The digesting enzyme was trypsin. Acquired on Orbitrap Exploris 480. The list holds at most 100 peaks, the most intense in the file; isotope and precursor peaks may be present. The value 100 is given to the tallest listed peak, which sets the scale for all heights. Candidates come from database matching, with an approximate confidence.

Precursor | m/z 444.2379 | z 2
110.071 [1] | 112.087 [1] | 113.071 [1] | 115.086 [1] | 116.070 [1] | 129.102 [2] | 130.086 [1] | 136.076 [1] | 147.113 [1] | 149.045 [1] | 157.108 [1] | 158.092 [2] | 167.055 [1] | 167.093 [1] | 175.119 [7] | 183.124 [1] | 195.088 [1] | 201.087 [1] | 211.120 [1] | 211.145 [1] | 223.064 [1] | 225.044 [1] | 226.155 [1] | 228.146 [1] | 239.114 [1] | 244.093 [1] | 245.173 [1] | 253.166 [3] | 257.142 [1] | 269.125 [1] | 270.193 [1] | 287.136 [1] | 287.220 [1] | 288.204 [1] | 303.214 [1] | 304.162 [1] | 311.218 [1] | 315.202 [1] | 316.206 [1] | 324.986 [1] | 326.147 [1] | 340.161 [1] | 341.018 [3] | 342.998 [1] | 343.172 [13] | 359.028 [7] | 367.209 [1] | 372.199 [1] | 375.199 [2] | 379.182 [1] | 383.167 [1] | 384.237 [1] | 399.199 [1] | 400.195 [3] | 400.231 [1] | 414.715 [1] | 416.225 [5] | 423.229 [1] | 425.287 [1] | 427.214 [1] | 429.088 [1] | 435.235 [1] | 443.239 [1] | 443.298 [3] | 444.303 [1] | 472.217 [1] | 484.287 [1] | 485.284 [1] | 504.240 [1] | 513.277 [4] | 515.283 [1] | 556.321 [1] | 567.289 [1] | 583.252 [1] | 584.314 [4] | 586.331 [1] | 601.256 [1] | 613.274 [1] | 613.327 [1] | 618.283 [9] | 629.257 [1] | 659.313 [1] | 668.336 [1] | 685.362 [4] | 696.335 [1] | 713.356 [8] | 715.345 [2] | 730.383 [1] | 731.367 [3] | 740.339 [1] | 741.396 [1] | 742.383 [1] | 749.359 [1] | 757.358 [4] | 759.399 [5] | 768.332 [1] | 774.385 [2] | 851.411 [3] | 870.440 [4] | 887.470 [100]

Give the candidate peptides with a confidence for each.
{"LRNEAER": "almost certain"}

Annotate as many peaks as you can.
p (887.470), y(5) (618.283), b(6) (713.356), y(1) (175.119), a(6) (685.362), y(6)-NH3 (757.358), b(5) (584.314), b(4) (513.277), RNE internal (400.195), b(2)-NH3 (253.166), y(3) (375.199), y(6) (774.385), y(1)-NH3 (158.092), a(4) (485.284), immonium R-NH3 (112.087), y(5)-NH3 (601.256), y(4) (504.240), y(6)-NH3 2+ (379.182), b(2) (270.193), a(5) (556.321), y(1)-H2O (157.108), b(6)-NH3 (696.335), b(5)-NH3 (567.289), p-H2O 2+ (435.235), y(2)-NH3 (287.136), b(3) (384.237), b(3)-NH3 (367.209), y(2) (304.162), b(4) 2+ (257.142)